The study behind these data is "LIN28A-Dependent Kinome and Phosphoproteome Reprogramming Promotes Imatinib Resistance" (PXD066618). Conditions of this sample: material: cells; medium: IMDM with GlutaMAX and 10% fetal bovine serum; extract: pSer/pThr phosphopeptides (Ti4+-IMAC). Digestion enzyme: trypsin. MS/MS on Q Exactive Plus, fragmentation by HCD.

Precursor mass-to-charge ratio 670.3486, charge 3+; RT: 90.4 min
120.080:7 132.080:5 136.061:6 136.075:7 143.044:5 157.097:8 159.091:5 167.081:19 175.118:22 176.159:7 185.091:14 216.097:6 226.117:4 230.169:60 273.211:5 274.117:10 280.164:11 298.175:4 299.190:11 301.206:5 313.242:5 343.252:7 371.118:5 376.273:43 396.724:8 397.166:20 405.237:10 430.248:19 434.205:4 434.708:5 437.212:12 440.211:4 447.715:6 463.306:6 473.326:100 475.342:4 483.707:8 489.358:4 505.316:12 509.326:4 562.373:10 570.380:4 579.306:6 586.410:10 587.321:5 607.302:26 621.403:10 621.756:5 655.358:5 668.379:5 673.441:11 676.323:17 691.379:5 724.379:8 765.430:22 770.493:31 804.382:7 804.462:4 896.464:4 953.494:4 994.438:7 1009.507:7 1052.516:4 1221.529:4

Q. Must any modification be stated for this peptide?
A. Yes, as follows: a TMT 6/10/11-plex tag on the N-terminus, phosphorylation on S1 and a TMT 6/10/11-plex tag on K15.

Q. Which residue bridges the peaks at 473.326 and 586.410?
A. Here the gap is 113.084, a match for leucine or isoleucine (L/I) with its residue mass of 113.084.

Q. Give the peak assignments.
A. 376.273 (y1+ +K[TMT6plex]), 473.326 (y2+ +P), 586.410 (y3+ +L), 673.441 (y4+ +S), 770.493 (y5+ +P), 397.166 (b1+ +[TMT6plex]-S[Phospho]), 607.302 (b3+ +PL), 994.438 (b7+), 509.326 (b3-H3PO4+), 676.323 (b4-H2O+), 804.382 (b5-H2O+), 896.464 (b7-H3PO4+), 1221.529 (b10-H2O+), 579.306 (a3+), 280.164 (PLS-H2O internal), 298.175 (PLS internal), 230.169 (intact tag)

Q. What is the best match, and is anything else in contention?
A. [TMT6plex]-S[Phospho]PLSQGDSSAPSLPK[TMT6plex]
Confidence in the match: 99%
Next best: none found

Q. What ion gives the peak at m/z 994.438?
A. You are looking at b7+ at m/z 994.438, which corresponds to the first 7 residues (SPLSQGD), charge 1+.

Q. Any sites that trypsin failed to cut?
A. None.